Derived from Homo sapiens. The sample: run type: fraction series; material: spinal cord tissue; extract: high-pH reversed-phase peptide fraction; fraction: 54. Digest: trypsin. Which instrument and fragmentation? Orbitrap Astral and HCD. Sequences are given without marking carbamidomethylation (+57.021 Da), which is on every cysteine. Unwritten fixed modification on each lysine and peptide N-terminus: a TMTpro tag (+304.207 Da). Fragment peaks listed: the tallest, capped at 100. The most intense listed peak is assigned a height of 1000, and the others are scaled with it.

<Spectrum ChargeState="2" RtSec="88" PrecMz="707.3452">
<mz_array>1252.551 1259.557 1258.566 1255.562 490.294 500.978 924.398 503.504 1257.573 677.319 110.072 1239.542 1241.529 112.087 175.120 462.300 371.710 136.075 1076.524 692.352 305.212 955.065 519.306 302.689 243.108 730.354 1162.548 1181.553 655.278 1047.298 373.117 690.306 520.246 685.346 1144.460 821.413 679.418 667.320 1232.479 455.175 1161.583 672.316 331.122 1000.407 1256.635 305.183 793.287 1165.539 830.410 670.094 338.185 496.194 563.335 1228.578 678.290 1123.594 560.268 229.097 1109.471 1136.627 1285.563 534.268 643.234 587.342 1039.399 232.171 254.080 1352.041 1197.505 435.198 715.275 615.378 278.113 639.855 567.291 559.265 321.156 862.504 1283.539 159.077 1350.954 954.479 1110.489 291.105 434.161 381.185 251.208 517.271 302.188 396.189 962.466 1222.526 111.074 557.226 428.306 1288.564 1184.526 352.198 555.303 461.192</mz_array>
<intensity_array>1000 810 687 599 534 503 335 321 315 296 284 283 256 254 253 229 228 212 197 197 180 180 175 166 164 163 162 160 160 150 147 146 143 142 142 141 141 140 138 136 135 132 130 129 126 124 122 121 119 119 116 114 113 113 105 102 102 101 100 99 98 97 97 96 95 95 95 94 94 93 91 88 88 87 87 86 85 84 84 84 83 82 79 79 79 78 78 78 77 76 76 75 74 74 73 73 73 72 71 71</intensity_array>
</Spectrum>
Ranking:
1) GQPCSQNYR	almost certain, 99%
Mods: only the fixed ones | Calculated monoisotopic mass: 1412.6791 Da | Mass error: -2.3 ppm | Explained intensity: 17% | Bond coverage: 6 of 8 | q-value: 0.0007 | Protein match: Inorganic pyrophosphatase 2, mitochondrial (PPA2, Q9H2U2)
Explained peaks:
175.120 y1
338.185 y2
667.320 y5
924.398 y7
490.294 b2
587.342 b3
962.466 b6
1076.524 b7
321.156 y2-NH3
435.198 y3-NH3
730.354 b4-NH3
1222.526 b8-NH3
462.300 a2
112.087 imm R-NH3
136.075 imm Y